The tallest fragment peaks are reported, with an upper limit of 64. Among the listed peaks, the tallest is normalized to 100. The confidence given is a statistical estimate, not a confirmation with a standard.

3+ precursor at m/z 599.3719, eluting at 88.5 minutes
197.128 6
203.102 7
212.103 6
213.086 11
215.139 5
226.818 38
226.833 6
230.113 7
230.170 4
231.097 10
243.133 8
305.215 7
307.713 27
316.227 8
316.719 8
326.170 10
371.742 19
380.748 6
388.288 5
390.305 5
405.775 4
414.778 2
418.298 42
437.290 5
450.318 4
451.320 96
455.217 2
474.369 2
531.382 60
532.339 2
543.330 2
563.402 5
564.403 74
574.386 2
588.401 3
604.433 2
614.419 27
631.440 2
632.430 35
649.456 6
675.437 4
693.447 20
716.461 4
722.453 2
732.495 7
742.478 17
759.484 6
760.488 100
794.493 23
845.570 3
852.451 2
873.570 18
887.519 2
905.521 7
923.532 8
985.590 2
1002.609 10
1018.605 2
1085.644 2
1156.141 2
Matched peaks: 451.320: y1 | 564.403: y2 | 693.447: y3 | 794.493: y4 | 923.532: y5 | 418.298: b1 | 531.382: b2 | 632.430: b3 | 760.488: b4 | 873.570: b5 | 1002.609: b6 | 675.437: y3-H2O | 905.521: y5-H2O | 1018.605: y6-H2O | 614.419: b3-H2O | 742.478: b4-H2O | 985.590: b6-NH3 | 1085.644: b7-H2O | 390.305: a1 | 604.433: a3 | 732.495: a4 | 197.128: int. LT-H2O | 203.102: int. ET-CO | 212.103: int. TQ-H2O | 213.086: int. ET-H2O | 215.139: int. LT | 230.113: int. TQ | 231.097: int. ET | 243.133: int. LE | 305.215: whole tag
Match: [TMTpro]-LLTQLETELK[TMTpro]
Match confidence: 0.99
Mods: a TMTpro tag on the N-terminus and a TMTpro tag on K10 | Molecular formula: C69[13C]14H144N14[15N]4O24 | Calculated mass: 1795.0952 Da | Precursor mass error: -0.7 ppm | Cleavages seen: 9 of 9 | From protein: Isopentenyl-diphosphate delta-isomerase (fni, Q6MMK2) | Residues: 317-326 | Order not fixed by the main ion series: none

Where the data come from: The origin of the sample is Bdellovibrio bacteriovorus HD100. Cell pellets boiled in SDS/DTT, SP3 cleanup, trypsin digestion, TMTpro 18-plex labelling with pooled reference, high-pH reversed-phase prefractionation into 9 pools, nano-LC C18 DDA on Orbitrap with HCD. Sample details: strain: HD100 and K-12 MG1655; material: cell pellet; genotype: wild type; medium: Ca/HEPES buffer. Cleaved with trypsin. MS instrument: Orbitrap Fusion Lumos.